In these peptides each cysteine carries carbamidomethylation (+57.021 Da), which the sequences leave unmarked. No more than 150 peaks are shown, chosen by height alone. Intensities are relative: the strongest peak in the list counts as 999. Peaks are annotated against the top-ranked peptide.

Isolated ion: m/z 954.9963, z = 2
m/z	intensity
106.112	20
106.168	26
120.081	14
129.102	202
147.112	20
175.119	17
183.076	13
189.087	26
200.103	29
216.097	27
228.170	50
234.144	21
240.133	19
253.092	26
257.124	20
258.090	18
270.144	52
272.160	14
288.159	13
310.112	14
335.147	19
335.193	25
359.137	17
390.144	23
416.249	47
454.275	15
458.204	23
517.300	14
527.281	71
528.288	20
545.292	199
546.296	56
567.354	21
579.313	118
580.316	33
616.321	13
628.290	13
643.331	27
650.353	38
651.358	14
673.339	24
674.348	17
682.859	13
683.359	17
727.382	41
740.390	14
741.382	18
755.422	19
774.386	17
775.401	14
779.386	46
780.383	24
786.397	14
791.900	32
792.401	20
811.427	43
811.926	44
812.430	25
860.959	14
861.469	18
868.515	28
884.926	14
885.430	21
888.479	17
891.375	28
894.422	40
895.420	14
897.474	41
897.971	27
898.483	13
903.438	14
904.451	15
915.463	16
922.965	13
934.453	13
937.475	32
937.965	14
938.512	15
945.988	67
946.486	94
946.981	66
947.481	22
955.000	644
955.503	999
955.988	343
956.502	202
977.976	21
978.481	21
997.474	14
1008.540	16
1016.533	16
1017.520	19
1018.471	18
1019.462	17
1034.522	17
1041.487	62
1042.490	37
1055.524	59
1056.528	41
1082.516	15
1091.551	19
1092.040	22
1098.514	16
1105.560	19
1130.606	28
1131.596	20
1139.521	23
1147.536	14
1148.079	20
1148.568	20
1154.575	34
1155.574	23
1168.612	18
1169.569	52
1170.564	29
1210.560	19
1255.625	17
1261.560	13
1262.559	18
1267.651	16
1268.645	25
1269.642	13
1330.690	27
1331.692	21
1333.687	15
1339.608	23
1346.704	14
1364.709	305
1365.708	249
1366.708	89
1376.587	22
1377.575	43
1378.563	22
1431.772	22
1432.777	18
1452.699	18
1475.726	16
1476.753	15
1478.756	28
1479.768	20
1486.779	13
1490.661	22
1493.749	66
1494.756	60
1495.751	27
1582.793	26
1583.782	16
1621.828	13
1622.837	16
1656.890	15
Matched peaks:
120.081 → imm F
129.102 → y1-H2O
147.112 → y1
189.087 → b2
228.170 → VK internal
234.144 → y2
270.144 → b3-H2O
335.193 → y3
416.249 → b4
517.300 → a5
527.281 → b5-H2O
528.288 → b5-H2O isotope
545.292 → b5
546.296 → b5 isotope
579.313 → y5
580.316 → y5 isotope
650.353 → y6
651.358 → y6 isotope
682.859 → y12++
683.359 → y12++ isotope
755.422 → b7
779.386 → y7
780.383 → y7 isotope
811.427 → y14++
811.926 → y14++ isotope
812.430 → y14++ 2nd isotope
860.959 → y15++
868.515 → b8
894.422 → y8
895.420 → y8 isotope
945.988 → precursor-H2O++
946.486 → precursor-NH3++
946.981 → precursor-NH3++ isotope
947.481 → precursor-NH3++ 2nd isotope
955.000 → precursor++
955.503 → precursor++ isotope
1041.487 → y9
1042.490 → y9 isotope
1130.606 → b10
1154.575 → y10
1155.574 → y10 isotope
1267.651 → y11
1268.645 → y11 isotope
1269.642 → y11 2nd isotope
1330.690 → b12
1331.692 → b12 isotope
1346.704 → y12-H2O
1364.709 → y12
1365.708 → y12 isotope
1366.708 → y12 2nd isotope
1475.726 → y13-H2O
1493.749 → y13
1494.756 → y13 isotope
1495.751 → y13 2nd isotope
1621.828 → y14
1622.837 → y14 isotope
Match: TSVKEPLLFDEAPFTSK - 0.99
Mods: none; Calculated monoisotopic mass: 1907.9880 Da; Cleavages seen: 14 of 16; Order taken from the database: T1-S2, P13-F14

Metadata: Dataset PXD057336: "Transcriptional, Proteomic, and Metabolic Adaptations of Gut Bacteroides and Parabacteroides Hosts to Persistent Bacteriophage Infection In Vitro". Protease: trypsin. Instrument: Orbitrap Exploris 480; fragmentation: HCD.